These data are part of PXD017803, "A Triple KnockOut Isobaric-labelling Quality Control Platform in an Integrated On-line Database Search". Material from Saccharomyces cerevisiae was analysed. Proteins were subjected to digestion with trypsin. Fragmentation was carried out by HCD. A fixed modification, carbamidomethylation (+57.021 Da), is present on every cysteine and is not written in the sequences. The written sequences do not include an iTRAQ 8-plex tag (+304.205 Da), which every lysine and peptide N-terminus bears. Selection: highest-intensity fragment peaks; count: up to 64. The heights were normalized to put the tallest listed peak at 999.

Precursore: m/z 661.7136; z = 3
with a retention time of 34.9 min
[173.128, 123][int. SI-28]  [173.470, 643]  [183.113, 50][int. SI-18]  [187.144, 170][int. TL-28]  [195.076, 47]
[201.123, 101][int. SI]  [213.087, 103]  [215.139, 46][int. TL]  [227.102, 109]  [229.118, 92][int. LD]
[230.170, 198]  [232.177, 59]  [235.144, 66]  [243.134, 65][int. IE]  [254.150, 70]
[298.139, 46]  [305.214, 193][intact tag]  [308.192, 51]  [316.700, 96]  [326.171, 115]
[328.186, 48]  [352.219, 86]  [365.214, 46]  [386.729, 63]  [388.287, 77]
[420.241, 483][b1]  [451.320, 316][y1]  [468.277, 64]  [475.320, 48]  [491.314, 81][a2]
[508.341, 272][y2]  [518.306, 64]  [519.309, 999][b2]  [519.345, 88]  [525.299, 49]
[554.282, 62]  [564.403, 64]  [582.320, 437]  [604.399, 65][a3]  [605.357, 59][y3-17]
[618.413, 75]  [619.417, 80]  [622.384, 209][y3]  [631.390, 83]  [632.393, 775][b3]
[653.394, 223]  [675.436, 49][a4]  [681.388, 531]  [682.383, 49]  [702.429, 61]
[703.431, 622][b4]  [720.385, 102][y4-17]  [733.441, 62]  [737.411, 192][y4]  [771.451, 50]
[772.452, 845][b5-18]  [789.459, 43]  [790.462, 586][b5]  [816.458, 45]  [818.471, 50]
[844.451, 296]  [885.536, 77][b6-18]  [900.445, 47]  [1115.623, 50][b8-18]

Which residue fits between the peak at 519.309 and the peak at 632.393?
The gap equals 113.084 and corresponds to leucine or isoleucine (L/I), which has a residue mass of 113.084.

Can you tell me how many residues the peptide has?
13 residues.

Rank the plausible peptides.
DVIASIETLDNGK [high]

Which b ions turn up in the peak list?
b1, b2, b3, b4 and b5.

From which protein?
Potassium-activated aldehyde dehydrogenase, mitochondrial (ALD4, P46367), residues 124 to 136.

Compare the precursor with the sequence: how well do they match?
Compared with the calculated m/z (661.7121), the error amounts to +2.2 ppm.